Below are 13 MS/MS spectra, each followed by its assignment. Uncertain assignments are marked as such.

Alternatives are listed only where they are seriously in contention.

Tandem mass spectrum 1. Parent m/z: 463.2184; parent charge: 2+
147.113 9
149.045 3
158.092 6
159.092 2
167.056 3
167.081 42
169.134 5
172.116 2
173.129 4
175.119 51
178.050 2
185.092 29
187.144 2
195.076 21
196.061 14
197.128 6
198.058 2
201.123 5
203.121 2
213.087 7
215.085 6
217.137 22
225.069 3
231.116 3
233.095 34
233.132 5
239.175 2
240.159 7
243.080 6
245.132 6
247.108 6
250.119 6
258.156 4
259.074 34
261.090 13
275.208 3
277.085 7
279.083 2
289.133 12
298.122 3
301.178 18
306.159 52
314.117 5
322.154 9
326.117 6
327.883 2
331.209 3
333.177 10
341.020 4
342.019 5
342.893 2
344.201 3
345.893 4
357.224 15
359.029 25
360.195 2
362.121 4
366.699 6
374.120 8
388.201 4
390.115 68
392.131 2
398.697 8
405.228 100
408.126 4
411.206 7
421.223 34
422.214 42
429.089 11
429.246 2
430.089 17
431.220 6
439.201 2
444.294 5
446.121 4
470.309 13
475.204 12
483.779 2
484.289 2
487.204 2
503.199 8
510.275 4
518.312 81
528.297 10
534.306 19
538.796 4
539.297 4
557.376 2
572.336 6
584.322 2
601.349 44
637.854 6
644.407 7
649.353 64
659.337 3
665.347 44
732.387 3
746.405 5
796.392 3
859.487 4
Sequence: EMM(+15.99)IVMR (confidence 0.85); alternatively EM(+15.99)MIVMR (confidence 0.10)
The fragments leave the site open.
Ion assignments for the first candidate: {"175.119": "y1", "306.159": "y2", "405.228": "y3", "518.312": "y4", "665.347": "y5", "333.177": "y5²⁺", "796.392": "y6", "398.697": "y6²⁺", "261.090": "b2", "408.126": "b3", "158.092": "y1-NH3", "289.133": "y2-NH3", "388.201": "y3-NH3", "601.349": "y5-CH4SO", "301.178": "y5-CH4SO²⁺", "732.387": "y6-CH4SO", "366.699": "y6-CH4SO²⁺", "243.080": "b2-H2O", "390.115": "b3-H2O", "503.199": "b4-H2O", "233.095": "a2", "431.220": "precursor-CH4SO²⁺", "203.121": "int(VM-CO)", "231.116": "int(VM)", "279.083": "int(MM(+15.99))", "344.201": "int(IVM)", "360.195": "int(M(+15.99)IV)"}

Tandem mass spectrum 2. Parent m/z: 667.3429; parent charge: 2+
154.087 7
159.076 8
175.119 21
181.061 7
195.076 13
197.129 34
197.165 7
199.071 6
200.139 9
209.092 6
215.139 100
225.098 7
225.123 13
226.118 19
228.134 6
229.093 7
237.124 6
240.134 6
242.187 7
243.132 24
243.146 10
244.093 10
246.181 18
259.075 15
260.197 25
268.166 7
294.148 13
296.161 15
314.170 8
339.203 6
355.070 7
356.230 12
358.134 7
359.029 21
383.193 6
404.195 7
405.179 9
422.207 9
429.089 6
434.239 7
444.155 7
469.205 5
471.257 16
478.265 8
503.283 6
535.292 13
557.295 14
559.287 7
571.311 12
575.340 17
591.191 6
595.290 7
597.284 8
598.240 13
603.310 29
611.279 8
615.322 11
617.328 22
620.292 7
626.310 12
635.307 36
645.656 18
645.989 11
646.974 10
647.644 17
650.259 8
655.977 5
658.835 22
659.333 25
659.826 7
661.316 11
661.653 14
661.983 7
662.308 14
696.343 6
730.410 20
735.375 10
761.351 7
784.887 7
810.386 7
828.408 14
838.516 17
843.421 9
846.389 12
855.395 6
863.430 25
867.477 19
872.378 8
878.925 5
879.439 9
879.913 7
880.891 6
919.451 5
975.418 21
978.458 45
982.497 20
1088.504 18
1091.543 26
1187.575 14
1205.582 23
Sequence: KNIDQC(+57.02)SEIVK (confidence 0.99)
Ion assignments: {"246.181": "y2", "575.340": "y5", "735.375": "y6", "863.430": "y7", "978.458": "y8", "1091.543": "y9", "1205.582": "y10", "243.146": "b2", "356.230": "b3", "471.257": "b4", "975.418": "b8", "1088.504": "b9", "1187.575": "b10", "226.118": "b2-NH3", "339.203": "b3-NH3", "658.835": "precursor-NH3²⁺", "659.333": "precursor-NH3²⁺ isotope"}

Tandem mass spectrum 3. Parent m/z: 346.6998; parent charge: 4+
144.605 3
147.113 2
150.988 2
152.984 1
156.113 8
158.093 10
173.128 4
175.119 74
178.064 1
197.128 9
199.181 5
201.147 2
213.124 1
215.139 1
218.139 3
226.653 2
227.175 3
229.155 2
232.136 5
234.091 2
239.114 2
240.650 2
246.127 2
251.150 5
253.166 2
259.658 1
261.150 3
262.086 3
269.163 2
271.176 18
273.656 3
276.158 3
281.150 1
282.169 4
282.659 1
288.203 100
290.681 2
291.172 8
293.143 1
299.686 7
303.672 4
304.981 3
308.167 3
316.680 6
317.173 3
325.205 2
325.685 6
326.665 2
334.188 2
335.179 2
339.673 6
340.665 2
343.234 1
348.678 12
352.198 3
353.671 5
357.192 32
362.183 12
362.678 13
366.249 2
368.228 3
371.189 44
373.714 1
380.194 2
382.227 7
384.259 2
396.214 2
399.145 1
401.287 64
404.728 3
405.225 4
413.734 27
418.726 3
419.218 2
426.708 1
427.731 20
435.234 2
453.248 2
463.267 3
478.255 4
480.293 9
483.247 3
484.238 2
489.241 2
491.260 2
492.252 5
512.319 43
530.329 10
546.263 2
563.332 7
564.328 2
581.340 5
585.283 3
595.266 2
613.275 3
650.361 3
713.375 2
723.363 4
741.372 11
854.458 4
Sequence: KTLHTC(+57.02)LELLR (confidence 0.99)
Ion assignments: {"175.119": "y1", "288.203": "y2", "144.605": "y2²⁺", "401.287": "y3", "201.147": "y3²⁺", "530.329": "y4", "343.234": "b3", "480.293": "b4", "240.650": "b4²⁺", "581.340": "b5", "291.172": "b5²⁺", "741.372": "b6", "371.189": "b6²⁺", "854.458": "b7", "427.731": "b7²⁺", "492.252": "b8²⁺", "158.093": "y1-NH3", "271.176": "y2-NH3", "384.259": "y3-NH3", "512.319": "y4-H2O", "213.124": "b2-NH3", "463.267": "b4-NH3", "232.136": "b4-NH3²⁺", "563.332": "b5-H2O", "282.169": "b5-H2O²⁺", "282.659": "b5-NH3²⁺", "723.363": "b6-H2O", "362.183": "b6-H2O²⁺", "362.678": "b6-NH3²⁺", "418.726": "b7-H2O²⁺", "419.218": "b7-NH3²⁺", "483.247": "b8-H2O²⁺", "713.375": "a6", "197.128": "int(TL-H2O)", "199.181": "int(LL-CO)", "215.139": "int(TL)", "227.175": "int(LL)", "234.091": "int(TC(+57.02)-CO)", "239.114": "int(HT)", "251.150": "int(LH)", "262.086": "int(TC(+57.02))", "334.188": "int(TLH-H2O)", "352.198": "int(TLH)", "399.145": "int(HTC(+57.02))", "453.248": "int(TLHT)"}

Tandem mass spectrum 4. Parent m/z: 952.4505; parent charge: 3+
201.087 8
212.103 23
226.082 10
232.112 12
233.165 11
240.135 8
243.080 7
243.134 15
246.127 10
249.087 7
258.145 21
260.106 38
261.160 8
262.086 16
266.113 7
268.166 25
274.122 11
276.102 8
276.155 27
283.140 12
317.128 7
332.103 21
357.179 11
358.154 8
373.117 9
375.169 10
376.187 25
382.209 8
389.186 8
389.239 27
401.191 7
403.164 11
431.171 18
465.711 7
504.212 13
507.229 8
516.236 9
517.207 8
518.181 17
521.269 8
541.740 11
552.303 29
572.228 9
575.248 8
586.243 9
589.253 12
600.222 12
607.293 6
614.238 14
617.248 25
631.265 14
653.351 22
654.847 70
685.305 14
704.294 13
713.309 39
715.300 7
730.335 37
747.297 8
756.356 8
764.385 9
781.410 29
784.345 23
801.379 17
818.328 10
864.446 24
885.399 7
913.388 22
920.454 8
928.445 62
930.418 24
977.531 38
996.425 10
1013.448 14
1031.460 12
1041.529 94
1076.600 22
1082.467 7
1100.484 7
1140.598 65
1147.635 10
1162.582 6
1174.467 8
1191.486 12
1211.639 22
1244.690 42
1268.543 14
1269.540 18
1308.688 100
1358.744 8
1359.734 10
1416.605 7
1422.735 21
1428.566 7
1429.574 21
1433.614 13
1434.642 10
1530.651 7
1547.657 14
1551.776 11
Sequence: VC(+57.02)GNWLAETC(+57.02)LENPAVIM(+15.99)QTYLEK (confidence 0.99)
Ion assignments: {"276.155": "y2", "389.239": "y3", "552.303": "y4", "653.351": "y5", "781.410": "y6", "928.445": "y7", "1041.529": "y8", "521.269": "y8²⁺", "1140.598": "y9", "1211.639": "y10", "1308.688": "y11", "654.847": "y11²⁺", "1422.735": "y12", "1551.776": "y13", "260.106": "b2", "317.128": "b3", "431.171": "b4", "617.248": "b5", "730.335": "b6", "801.379": "b7", "930.418": "b8", "1031.460": "b9", "1191.486": "b10", "1433.614": "b12", "1547.657": "b13", "258.145": "y2-H2O", "764.385": "y6-NH3", "864.446": "y7-CH4SO", "977.531": "y8-CH4SO", "1076.600": "y9-CH4SO", "1147.635": "y10-CH4SO", "1244.690": "y11-CH4SO", "600.222": "b5-NH3", "713.309": "b6-NH3", "784.345": "b7-NH3", "913.388": "b8-NH3", "1013.448": "b9-H2O", "1174.467": "b10-NH3", "1416.605": "b12-NH3", "232.112": "a2", "589.253": "a5", "201.087": "int(AE)", "212.103": "int(NP)", "243.134": "int(LE)", "246.127": "int(C(+57.02)L-CO)", "262.086": "int(TC(+57.02))", "268.166": "int(PAV)", "274.122": "int(C(+57.02)L)", "276.102": "int(M(+15.99)Q)", "283.140": "int(NPA)", "332.103": "int(C(+57.02)GN)", "357.179": "int(LEN)", "358.154": "int(GNW)", "375.169": "int(TC(+57.02)L)", "382.209": "int(NPAV)", "389.186": "int(IM(+15.99)Q)", "403.164": "int(C(+57.02)LE)", "504.212": "int(ETC(+57.02)L)", "517.207": "int(C(+57.02)LEN)", "518.181": "int(C(+57.02)GNW)"}

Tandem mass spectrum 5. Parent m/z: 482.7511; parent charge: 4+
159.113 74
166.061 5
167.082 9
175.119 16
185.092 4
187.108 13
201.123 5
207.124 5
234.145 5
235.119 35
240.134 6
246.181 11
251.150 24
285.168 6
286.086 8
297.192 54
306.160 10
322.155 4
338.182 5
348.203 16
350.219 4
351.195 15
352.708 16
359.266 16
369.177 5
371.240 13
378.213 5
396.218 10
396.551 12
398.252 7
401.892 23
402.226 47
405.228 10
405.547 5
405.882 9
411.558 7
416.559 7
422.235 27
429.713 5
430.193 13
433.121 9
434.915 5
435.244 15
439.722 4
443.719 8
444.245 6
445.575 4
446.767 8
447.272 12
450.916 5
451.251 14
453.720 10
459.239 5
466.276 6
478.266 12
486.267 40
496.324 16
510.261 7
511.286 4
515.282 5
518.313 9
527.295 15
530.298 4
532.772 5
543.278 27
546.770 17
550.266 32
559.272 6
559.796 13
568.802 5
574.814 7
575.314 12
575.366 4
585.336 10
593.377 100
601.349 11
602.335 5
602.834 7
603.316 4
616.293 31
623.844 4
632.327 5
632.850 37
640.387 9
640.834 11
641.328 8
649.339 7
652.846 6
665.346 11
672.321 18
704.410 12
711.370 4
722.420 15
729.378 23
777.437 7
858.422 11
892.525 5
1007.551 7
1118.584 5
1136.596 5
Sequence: RQLELHKDQMVDIM(+15.99)R (confidence 0.90)
Ion assignments: {"175.119": "y1", "322.155": "y2", "435.244": "y3", "550.266": "y4", "649.339": "y5", "285.168": "b2", "398.252": "b3", "527.295": "b4", "777.437": "b6", "574.814": "b9²⁺", "371.240": "y3-CH4SO", "486.267": "y4-CH4SO", "585.336": "y5-CH4SO"}

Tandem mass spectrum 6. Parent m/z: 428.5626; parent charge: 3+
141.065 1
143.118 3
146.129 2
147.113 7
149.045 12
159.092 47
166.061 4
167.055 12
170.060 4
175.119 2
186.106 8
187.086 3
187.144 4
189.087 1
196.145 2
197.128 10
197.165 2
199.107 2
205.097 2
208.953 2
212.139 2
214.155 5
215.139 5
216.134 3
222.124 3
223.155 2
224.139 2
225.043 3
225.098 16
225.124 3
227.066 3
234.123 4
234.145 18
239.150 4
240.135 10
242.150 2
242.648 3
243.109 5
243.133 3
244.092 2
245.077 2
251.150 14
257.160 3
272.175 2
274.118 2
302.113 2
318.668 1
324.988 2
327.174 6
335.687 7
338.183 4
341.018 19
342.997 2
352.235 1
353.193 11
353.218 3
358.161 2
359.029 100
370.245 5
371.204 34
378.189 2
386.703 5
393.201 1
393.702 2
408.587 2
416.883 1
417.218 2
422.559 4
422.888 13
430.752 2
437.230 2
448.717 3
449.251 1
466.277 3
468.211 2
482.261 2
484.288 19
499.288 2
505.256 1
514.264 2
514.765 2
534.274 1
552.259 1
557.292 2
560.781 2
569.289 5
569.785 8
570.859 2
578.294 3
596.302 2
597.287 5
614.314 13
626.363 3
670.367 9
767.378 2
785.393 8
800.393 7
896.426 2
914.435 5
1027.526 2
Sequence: KQLEDWLHSK (confidence 0.99)
Ion assignments: {"147.113": "y1", "234.145": "y2", "371.204": "y3", "186.106": "y3²⁺", "484.288": "y4", "242.648": "y4²⁺", "670.367": "y5", "335.687": "y5²⁺", "785.393": "y6", "393.201": "y6²⁺", "914.435": "y7", "1027.526": "y8", "514.264": "y8²⁺", "578.294": "y9²⁺", "257.160": "b2", "370.245": "b3", "499.288": "b4", "614.314": "b5", "800.393": "b6", "569.289": "b9²⁺", "216.134": "y2-H2O", "353.193": "y3-H2O", "466.277": "y4-H2O", "327.174": "y5-NH3²⁺", "767.378": "y6-H2O", "896.426": "y7-H2O", "448.717": "y7-H2O²⁺", "505.256": "y8-H2O²⁺", "569.785": "y9-NH3²⁺", "239.150": "b2-H2O", "240.135": "b2-NH3", "352.235": "b3-H2O", "353.218": "b3-NH3", "482.261": "b4-NH3", "596.302": "b5-H2O", "597.287": "b5-NH3", "422.559": "precursor-H2O³⁺", "422.888": "precursor-NH3³⁺", "214.155": "int(QL-CO)", "215.139": "int(LE-CO)", "223.155": "int(LH-CO)", "225.098": "int(HS)", "225.124": "int(LE-H2O)", "227.066": "int(ED-H2O)", "242.150": "int(QL)", "243.133": "int(LE)", "245.077": "int(ED)", "251.150": "int(LH)", "274.118": "int(DW-CO)", "302.113": "int(DW)", "338.183": "int(LHS)", "358.161": "int(LED)", "437.230": "int(WLH)", "552.259": "int(DWLH)", "159.092": "W immonium", "514.765": "y8²⁺ isotope"}

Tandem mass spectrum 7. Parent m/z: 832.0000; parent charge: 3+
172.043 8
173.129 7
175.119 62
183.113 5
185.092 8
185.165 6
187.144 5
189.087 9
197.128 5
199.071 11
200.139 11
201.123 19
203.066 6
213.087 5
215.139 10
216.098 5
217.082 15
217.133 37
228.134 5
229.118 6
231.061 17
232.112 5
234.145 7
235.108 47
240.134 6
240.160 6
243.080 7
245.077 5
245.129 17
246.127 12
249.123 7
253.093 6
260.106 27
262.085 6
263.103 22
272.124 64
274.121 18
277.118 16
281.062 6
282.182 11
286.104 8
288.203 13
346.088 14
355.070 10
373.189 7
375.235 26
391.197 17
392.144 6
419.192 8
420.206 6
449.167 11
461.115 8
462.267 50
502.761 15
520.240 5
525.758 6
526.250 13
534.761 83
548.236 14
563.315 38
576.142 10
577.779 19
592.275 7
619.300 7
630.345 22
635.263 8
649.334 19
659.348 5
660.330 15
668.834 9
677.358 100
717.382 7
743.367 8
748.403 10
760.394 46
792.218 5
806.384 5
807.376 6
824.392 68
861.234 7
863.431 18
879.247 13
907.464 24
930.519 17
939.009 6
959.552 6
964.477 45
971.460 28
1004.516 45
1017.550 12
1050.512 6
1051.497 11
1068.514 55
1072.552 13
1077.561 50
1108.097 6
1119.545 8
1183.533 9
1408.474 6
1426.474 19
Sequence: GVDFESSEDDDDDPFM(+15.99)NTSSLR (confidence 0.99)
Ion assignments: {"175.119": "y1", "288.203": "y2", "375.235": "y3", "462.267": "y4", "563.315": "y5", "677.358": "y6", "824.392": "y7", "971.460": "y8", "1068.514": "y9", "534.761": "y9²⁺", "1183.533": "y10", "592.275": "y10²⁺", "272.124": "b3", "419.192": "b4", "548.236": "b5", "635.263": "b6", "1426.474": "b13", "659.348": "y6-H2O", "660.330": "y6-NH3", "760.394": "y7-CH4SO", "806.384": "y7-H2O", "907.464": "y8-CH4SO", "1004.516": "y9-CH4SO", "1050.512": "y9-H2O", "1051.497": "y9-NH3", "502.761": "y9-CH4SO²⁺", "525.758": "y9-H2O²⁺", "526.250": "y9-NH3²⁺", "1119.545": "y10-CH4SO", "1408.474": "b13-H2O", "391.197": "a4", "520.240": "a5", "173.129": "int(SL-CO)", "183.113": "int(SL-H2O)", "185.092": "int(DP-CO)", "189.087": "int(TS)", "199.071": "int(ES-H2O)", "201.123": "int(SL)", "203.066": "int(DD-CO)", "213.087": "int(DP)", "216.098": "int(NT)", "217.082": "int(ES)", "217.133": "int(PF-CO)", "231.061": "int(DD)", "235.108": "int(DF-CO)", "245.077": "int(ED)", "245.129": "int(PF)", "249.123": "int(FE-CO)", "262.085": "int(M(+15.99)N)", "263.103": "int(DF)", "277.118": "int(FE)", "346.088": "int(DDD)", "392.144": "int(DFE)", "461.115": "int(DDDD)"}

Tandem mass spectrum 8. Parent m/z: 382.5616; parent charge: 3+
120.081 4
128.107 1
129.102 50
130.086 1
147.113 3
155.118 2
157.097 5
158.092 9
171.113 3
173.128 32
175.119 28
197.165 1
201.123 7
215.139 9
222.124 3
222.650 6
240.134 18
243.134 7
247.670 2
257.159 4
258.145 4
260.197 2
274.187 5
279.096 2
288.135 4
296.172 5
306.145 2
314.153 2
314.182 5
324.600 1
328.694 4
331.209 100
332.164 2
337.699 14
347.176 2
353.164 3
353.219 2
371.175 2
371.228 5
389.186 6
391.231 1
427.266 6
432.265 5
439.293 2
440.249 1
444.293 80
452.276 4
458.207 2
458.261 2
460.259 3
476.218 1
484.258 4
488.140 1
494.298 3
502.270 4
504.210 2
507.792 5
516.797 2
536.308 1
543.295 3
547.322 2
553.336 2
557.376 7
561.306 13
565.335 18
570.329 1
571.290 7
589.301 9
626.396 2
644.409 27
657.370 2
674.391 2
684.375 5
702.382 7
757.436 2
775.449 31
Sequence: IEKMSILGVR (confidence 0.99)
Ion assignments: {"175.119": "y1", "274.187": "y2", "331.209": "y3", "444.293": "y4", "222.650": "y4²⁺", "557.376": "y5", "644.409": "y6", "775.449": "y7", "452.276": "y8²⁺", "516.797": "y9²⁺", "243.134": "b2", "371.228": "b3", "502.270": "b4", "589.301": "b5", "702.382": "b6", "158.092": "y1-NH3", "257.159": "y2-NH3", "314.182": "y3-NH3", "427.266": "y4-NH3", "626.396": "y6-H2O", "757.436": "y7-H2O", "507.792": "y9-H2O²⁺", "353.219": "b3-H2O", "484.258": "b4-H2O", "571.290": "b5-H2O", "684.375": "b6-H2O", "215.139": "a2", "561.306": "a5", "674.391": "a6", "129.102": "int(GV-CO)", "157.097": "int(GV)", "171.113": "int(LG)", "173.128": "int(SI-CO)", "201.123": "int(SI)", "240.134": "int(EK-H2O)", "258.145": "int(EK)", "314.153": "int(MSI-H2O)", "332.164": "int(MSI)", "347.176": "int(KMS)", "371.175": "int(EKM-H2O)", "389.186": "int(EKM)", "460.259": "int(KMSI)", "476.218": "int(EKMS)"}

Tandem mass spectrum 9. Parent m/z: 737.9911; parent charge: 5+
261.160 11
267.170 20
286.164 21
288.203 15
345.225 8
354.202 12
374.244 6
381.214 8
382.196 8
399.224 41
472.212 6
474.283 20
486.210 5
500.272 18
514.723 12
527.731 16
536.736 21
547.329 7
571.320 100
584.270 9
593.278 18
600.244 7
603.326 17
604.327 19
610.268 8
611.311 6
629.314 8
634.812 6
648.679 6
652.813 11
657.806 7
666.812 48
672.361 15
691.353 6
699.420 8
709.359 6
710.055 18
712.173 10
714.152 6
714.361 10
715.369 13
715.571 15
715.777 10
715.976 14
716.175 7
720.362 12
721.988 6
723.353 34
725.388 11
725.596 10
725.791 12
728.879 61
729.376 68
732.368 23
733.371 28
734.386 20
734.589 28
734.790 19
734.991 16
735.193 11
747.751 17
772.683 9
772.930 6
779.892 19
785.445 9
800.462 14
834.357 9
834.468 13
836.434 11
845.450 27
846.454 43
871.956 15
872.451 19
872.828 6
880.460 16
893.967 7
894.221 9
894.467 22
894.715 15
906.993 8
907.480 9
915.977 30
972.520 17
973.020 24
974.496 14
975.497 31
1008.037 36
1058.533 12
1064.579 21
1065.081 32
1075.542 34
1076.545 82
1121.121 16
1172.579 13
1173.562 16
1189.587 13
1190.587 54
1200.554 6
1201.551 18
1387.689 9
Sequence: ISM(+15.99)DHPHHTLFIILALANANRDEFLTKPEVAR (confidence 0.98)
Ion assignments: {"345.225": "y3", "571.320": "y5", "286.164": "y5²⁺", "699.420": "y6", "800.462": "y7", "880.460": "y15²⁺", "915.977": "y16²⁺", "972.520": "y17²⁺", "648.679": "y17³⁺", "1008.037": "y18²⁺", "672.361": "y18³⁺", "1064.579": "y19²⁺", "710.055": "y19³⁺", "1121.121": "y20²⁺", "747.751": "y20³⁺", "785.445": "y21³⁺", "834.468": "y22³⁺", "600.244": "b5", "834.357": "b7", "486.210": "b8²⁺", "536.736": "b9²⁺", "593.278": "b10²⁺", "666.812": "b11²⁺", "723.353": "b12²⁺", "779.892": "b13²⁺", "836.434": "b14²⁺", "871.956": "b15²⁺", "527.731": "b9-H2O²⁺", "584.270": "b10-H2O²⁺", "657.806": "b11-H2O²⁺", "734.386": "precursor-H2O⁵⁺", "734.589": "precursor-NH3⁵⁺", "374.244": "int(LFI)", "734.790": "precursor-NH3⁵⁺ isotope", "734.991": "precursor-NH3⁵⁺ 2nd isotope", "735.193": "precursor-NH3⁵⁺ 3rd isotope", "872.451": "b15²⁺ isotope", "973.020": "y17²⁺ isotope", "1065.081": "y19²⁺ isotope"}

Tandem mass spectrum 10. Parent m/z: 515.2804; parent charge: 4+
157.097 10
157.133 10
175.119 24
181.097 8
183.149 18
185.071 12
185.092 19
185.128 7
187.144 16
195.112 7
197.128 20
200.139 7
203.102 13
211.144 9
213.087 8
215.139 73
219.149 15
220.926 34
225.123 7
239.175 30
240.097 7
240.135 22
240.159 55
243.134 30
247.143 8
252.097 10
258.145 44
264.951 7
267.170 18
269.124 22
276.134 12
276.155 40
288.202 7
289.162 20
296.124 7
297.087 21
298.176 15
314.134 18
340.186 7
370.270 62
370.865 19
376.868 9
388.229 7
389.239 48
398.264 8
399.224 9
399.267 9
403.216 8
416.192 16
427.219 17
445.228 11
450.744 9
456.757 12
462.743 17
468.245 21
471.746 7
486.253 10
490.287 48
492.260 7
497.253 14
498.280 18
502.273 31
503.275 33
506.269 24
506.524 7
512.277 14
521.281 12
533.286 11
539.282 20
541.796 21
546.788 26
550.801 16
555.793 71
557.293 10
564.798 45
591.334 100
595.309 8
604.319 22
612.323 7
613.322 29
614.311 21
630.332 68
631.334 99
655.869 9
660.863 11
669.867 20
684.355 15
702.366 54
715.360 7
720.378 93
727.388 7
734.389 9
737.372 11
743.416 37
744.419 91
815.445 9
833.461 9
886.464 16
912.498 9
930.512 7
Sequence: EIKDAKEQVSPLETTLEK (confidence 0.99)
Ion assignments: {"276.155": "y2", "389.239": "y3", "490.287": "y4", "591.334": "y5", "720.378": "y6", "833.461": "y7", "930.512": "y8", "243.134": "b2", "486.253": "b4", "557.293": "b5", "471.746": "b8²⁺", "521.281": "b9²⁺", "564.798": "b10²⁺", "376.868": "b10³⁺", "613.322": "b11²⁺", "669.867": "b12²⁺", "734.389": "b13²⁺", "258.145": "y2-H2O", "702.366": "y6-H2O", "815.445": "y7-H2O", "912.498": "y8-H2O", "456.757": "y8-H2O²⁺", "225.123": "b2-H2O", "468.245": "b4-H2O", "539.282": "b5-H2O", "462.743": "b8-H2O²⁺", "512.277": "b9-H2O²⁺", "555.793": "b10-H2O²⁺", "604.319": "b11-H2O²⁺", "660.863": "b12-H2O²⁺", "215.139": "a2", "157.097": "int(SP-CO)", "183.149": "int(PL-CO)", "185.092": "int(SP)", "200.139": "int(AK)", "203.102": "int(TT)", "211.144": "int(PL)", "298.176": "int(SPL)", "340.186": "int(PLE)", "427.219": "int(SPLE)", "445.228": "int(LETT)"}

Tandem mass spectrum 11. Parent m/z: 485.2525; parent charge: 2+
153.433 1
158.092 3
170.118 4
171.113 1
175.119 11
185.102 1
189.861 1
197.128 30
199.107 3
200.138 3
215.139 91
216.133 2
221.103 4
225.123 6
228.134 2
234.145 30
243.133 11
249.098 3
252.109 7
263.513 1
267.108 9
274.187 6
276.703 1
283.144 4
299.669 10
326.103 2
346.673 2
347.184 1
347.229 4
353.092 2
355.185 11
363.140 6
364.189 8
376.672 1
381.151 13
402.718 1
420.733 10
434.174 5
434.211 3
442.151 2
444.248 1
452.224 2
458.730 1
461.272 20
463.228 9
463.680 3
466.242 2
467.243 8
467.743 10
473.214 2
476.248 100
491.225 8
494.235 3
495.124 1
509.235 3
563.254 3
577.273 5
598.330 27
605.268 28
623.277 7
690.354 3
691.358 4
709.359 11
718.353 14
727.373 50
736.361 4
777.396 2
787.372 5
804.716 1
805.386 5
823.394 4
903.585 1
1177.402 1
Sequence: EIEHNLSK (confidence 0.99)
Ion assignments: {"234.145": "y2", "347.229": "y3", "461.272": "y4", "598.330": "y5", "299.669": "y5²⁺", "727.373": "y6", "364.189": "y6²⁺", "420.733": "y7²⁺", "243.133": "b2", "509.235": "b4", "623.277": "b5", "736.361": "b6", "823.394": "b7", "216.133": "y2-H2O", "444.248": "y4-NH3", "709.359": "y6-H2O", "355.185": "y6-H2O²⁺", "225.123": "b2-H2O", "491.225": "b4-H2O", "605.268": "b5-H2O", "718.353": "b6-H2O", "805.386": "b7-H2O", "215.139": "a2", "476.248": "precursor-H2O²⁺", "200.138": "int(NL-CO)", "228.134": "int(NL)", "249.098": "int(EH-H2O)", "252.109": "int(HN)", "267.108": "int(EH)", "363.140": "int(EHN-H2O)", "381.151": "int(EHN)", "452.224": "int(HNLS)", "494.235": "int(IEHN)"}

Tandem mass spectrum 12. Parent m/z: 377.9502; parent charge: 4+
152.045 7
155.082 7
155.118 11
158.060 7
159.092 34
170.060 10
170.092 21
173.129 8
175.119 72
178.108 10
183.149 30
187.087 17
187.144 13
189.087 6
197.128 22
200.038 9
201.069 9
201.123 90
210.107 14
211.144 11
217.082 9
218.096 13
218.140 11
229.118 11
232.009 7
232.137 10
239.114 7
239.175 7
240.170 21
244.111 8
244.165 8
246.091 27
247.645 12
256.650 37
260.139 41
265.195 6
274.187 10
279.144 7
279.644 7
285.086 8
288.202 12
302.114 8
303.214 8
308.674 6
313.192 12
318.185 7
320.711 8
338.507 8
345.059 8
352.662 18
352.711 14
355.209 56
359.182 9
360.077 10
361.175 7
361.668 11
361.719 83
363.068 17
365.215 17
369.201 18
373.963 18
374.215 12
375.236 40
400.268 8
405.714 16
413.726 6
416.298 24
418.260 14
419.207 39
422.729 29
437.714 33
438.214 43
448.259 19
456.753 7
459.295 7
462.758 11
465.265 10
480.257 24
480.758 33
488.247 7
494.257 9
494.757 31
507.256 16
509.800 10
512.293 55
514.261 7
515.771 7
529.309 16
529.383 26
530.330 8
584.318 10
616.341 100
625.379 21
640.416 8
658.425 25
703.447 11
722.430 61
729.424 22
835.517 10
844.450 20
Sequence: M(+15.99)NM(+15.99)HKIPLHTVR (confidence 0.95)
Ion assignments: {"175.119": "y1", "274.187": "y2", "375.236": "y3", "512.293": "y4", "256.650": "y4²⁺", "625.379": "y5", "313.192": "y5²⁺", "722.430": "y6", "361.719": "y6²⁺", "835.517": "y7", "418.260": "y7²⁺", "247.645": "y4-H2O²⁺", "352.711": "y6-H2O²⁺"}

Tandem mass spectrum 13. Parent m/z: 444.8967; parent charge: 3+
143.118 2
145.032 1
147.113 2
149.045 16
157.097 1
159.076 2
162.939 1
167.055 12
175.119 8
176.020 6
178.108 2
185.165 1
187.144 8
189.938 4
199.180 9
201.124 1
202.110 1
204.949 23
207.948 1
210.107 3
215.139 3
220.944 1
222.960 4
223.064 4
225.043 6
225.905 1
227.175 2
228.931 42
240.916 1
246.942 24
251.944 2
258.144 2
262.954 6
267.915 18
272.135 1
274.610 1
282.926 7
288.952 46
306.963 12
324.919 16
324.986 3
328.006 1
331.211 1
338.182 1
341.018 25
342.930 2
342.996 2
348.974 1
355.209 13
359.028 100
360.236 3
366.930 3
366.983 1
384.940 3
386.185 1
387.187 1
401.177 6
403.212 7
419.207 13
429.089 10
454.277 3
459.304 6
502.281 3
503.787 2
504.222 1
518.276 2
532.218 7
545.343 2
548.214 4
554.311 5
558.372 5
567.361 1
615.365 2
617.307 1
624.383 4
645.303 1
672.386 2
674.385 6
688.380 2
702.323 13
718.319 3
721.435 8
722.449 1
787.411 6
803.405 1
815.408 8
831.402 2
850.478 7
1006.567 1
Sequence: RDEM(+15.99)LGLVPMR (confidence 0.55); alternatively RDEMLGLVPM(+15.99)R (confidence 0.35)
The fragments leave the site open.
Ion assignments for the first candidate: {"175.119": "y1", "403.212": "y3", "202.110": "y3²⁺", "502.281": "y4", "615.365": "y5", "672.386": "y6", "272.135": "b2", "401.177": "b3", "548.214": "b4", "274.610": "b4²⁺", "718.319": "b6", "831.402": "b7", "386.185": "y3-NH3", "803.405": "a7"}

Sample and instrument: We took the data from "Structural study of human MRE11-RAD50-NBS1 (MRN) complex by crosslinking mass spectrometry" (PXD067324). The specimen is from Homo sapiens. Proteolysis was carried out with trypsin. Acquisition instrument: Orbitrap Exploris 480. The peak lists were processed by MaxQuant, which moves fragments of known charge to their 1+ m/z.